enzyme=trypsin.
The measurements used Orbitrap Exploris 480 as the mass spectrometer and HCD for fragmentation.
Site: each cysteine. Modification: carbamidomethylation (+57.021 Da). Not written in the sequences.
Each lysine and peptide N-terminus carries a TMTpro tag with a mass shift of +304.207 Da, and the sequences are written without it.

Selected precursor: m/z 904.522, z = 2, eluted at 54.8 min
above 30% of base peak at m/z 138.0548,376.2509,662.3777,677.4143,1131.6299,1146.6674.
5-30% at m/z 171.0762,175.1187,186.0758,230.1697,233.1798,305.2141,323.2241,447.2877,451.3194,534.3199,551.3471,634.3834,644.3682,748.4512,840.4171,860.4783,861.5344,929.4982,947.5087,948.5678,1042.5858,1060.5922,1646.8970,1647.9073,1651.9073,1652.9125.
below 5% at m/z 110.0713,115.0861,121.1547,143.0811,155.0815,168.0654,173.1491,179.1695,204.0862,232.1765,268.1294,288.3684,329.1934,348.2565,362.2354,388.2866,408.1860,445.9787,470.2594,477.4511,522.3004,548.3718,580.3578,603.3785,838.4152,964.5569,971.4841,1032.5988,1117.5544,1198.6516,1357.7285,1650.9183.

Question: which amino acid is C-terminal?
Lysine, i.e. K.

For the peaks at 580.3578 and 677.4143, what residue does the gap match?
Observed difference: 97.0565. Matching residue: proline (P). Residue mass: 97.0528.

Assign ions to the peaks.
- 451.3194: y1 +K
- 580.3578: y2 +E
- 677.4143: y3 +P
- 748.4512: y4 +A
- 861.5344: y5 +L
- 948.5678: y6 +S
- 1146.6674: y8 +PT
- 376.2509: b1 +A
- 447.2877: b2 +A
- 534.3199: b3 +S
- 662.3777: b4 +Q
- 860.4783: b6 +PT
- 947.5087: b7 +S
- 1060.5922: b8 +L
- 1131.6299: b9 +A
- 1357.7285: b11 +PE
- 644.3682: b4-H2O
- 929.4982: b7-H2O
- 1042.5858: b8-H2O
- 348.2565: a1
- 634.3834: a4
- 1032.5988: a8
- 470.2594: internal PTSLA
- 305.2141: whole tag

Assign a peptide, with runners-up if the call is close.
AASQPTSLAPEK - 99%

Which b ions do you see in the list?
b1, b2, b3, b4, b6, b7, b8, b9 and b11.

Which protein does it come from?
Membrane-bound acylglycerophosphatidylinositol O-acyltransferase MBOAT7 (MBOAT7, Q96N66), residues 457 to 468.

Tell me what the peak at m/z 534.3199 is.
You are looking at b3 at m/z 534.3199, which corresponds to the first 3 residues (AAS), charge 1+.

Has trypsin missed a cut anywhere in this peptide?
There are none.